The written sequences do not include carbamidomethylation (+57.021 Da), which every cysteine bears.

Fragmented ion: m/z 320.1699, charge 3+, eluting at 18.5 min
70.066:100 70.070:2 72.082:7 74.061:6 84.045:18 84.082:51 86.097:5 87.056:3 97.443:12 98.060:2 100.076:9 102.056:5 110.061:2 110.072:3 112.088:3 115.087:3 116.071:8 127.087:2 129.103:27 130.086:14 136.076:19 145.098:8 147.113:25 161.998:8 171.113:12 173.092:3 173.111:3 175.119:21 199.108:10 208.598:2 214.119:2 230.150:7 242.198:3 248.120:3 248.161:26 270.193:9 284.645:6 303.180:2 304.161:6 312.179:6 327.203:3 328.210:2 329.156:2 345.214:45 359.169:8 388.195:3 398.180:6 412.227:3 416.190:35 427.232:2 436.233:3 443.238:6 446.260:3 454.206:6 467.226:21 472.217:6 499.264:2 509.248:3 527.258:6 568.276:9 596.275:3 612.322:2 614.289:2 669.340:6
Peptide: SDRGPTPTK
Assignment confidence: secure, 99%
Chemical formula: C39H67N13O15
Theoretical neutral mass: 957.4880 Da
Intensity explained: 63%
Cleavages seen: 7 of 8
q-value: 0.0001
Species: Mus musculus
Ions assigned: 70.066 -> imm. P, 84.082 -> imm. K-17, 345.214 -> y3, 416.190 -> b4, 129.103 -> y1-18, 248.161 -> y2, 147.113 -> y1, 130.086 -> y1-17, 171.113 -> internal PT-28, 199.108 -> internal PT, 116.071 -> y2-17^2, 359.169 -> b3, 230.150 -> y2-18, 74.061 -> y1^2, 398.180 -> b4-18, 596.275 -> b6-18, 173.111 -> y3^2, 388.195 -> a4, 436.233 -> y8^2, 327.203 -> y3-18, 112.088 -> imm. R-17, 446.260 -> y4, 248.120 -> b5-18^2, 614.289 -> b6, 208.598 -> b4^2, 427.232 -> y8-18^2, 329.156 -> internal DRG

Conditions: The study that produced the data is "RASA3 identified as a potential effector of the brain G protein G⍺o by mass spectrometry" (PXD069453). The sample originates from Mus musculus. Whole brain lysate pretreated with GDP or GTPγS; anti-Gαo or control IgG crosslinked-bead IP; short SDS-PAGE gel plug, in-gel trypsin digestion; nanoACQUITY UPLC C18, Q Exactive Plus DDA HCD. Conditions of this sample: material: whole brain lysate immunoprecipitate; treatment: control IgG IP; extract: gel plug in-gel tryptic digest. The peptides result from digestion with trypsin. These are HCD spectra acquired on Q Exactive Plus.